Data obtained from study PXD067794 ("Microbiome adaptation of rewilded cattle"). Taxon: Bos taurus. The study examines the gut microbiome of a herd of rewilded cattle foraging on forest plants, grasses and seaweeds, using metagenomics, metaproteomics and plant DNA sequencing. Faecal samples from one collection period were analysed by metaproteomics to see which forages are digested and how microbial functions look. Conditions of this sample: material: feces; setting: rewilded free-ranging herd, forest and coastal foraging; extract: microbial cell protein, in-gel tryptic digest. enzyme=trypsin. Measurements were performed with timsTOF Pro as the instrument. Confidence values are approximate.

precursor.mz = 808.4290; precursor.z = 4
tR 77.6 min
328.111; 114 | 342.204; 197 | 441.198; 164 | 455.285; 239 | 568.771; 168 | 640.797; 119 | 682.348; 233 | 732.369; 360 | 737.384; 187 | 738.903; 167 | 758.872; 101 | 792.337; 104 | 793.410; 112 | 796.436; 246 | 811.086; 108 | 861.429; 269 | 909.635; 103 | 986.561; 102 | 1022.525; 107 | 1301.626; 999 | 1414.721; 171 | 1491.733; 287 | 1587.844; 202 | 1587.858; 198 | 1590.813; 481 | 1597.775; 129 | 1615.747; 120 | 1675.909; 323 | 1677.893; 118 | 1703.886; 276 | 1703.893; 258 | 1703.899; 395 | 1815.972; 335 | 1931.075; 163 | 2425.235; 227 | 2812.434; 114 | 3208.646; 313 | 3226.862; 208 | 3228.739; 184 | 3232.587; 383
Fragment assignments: y8 (861.429), y12 (1301.626), y13 (1414.721), b3 (342.204), b4 (455.285), b13 (1491.733), b14 (1590.813), b15 (1703.893), a15 (1675.909), int. LPDD (441.198)
Rank 1: VLELPYEGKDLSM[+15.9949]VILLPDDIQDEATGLK
Match probability: 90%
PTMs: oxidation on M13 | Calculated mass: 3229.6680 Da | Mass error: +5.9 ppm | Intensity explained: 37% | Backbone bonds with an ion: 8 of 28 | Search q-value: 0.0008 | Observed mass: 3229.687 Da | Residues the ladder does not order: V1-E3, P5-M13, P18-I21, Q22-K29